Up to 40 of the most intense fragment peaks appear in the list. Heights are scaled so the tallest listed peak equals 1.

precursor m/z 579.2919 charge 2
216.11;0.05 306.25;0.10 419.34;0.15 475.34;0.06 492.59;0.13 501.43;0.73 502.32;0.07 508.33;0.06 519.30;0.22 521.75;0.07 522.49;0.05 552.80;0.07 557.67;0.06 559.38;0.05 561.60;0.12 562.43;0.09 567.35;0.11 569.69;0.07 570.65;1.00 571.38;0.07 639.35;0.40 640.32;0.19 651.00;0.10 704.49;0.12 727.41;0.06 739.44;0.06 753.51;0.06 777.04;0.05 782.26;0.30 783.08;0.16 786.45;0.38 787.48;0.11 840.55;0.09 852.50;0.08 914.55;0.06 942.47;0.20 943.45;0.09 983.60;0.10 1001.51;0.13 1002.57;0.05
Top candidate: GVSQFGYLMR
Certainty: almost certain
Alternative assignments: n/a
Modifications: none | Elemental formula: C52H80N14O14S | Explained intensity: 63% | Backbone bonds with an ion: 7 of 9 | Precursor neutral mass: 1156.569 Da | Stretches of unproven order: G1-V2, G6-Y7
Fragment ions: {"y2 +MR": 306.25, "y3 +L": 419.34, "y5 +GY": 639.35, "y6 +F": 786.45, "y7 +Q": 914.55, "y8 +S": 1001.51, "y8^2": 501.43, "b5": 519.30, "b7 +GY": 739.44, "b8 +L": 852.50, "b9 +M": 983.60, "b6-NH3": 559.38, "a3": 216.11, "precursor-H2O^2": 570.65, "y5 13C": 640.32, "y6 13C": 787.48, "y8 13C": 1002.57}

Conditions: The sample is from Magallana gigas. Sample details: material: gill mitochondria; extract: phosphoprotein-enriched mitochondrial proteins. Digestion: trypsin. Fragment m/z values are accurate only to about 0.5.